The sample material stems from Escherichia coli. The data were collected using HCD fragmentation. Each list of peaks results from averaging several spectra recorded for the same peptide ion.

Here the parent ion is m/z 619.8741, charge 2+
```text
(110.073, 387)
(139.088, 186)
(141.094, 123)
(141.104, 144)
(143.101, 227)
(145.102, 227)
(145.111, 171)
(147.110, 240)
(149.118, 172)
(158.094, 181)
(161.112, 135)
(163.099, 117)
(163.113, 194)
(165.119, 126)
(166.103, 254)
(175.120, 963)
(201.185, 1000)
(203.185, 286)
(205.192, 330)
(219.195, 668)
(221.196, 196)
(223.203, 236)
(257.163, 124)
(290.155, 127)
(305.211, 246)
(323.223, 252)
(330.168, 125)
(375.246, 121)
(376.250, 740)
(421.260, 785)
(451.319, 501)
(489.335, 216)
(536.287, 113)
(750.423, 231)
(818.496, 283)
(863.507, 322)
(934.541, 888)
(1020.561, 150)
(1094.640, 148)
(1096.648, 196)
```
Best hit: [+304.2054]-AITIDFVR, secure, 99%
Modifications: an iTRAQ 8-plex tag on the N-terminus
Monoisotopic mass: 1237.7337 Da
Intensity explained: 36%
Organism: Escherichia coli
Peak identities:
  175.120 y1
  421.260 y3
  536.287 y4
  750.423 y6
  863.507 y7
  376.250 b1
  489.335 b2
  818.496 b5
  158.094 y1-NH3
  257.163 y2-NH3
  330.168 int(TID)
  305.211 tag ion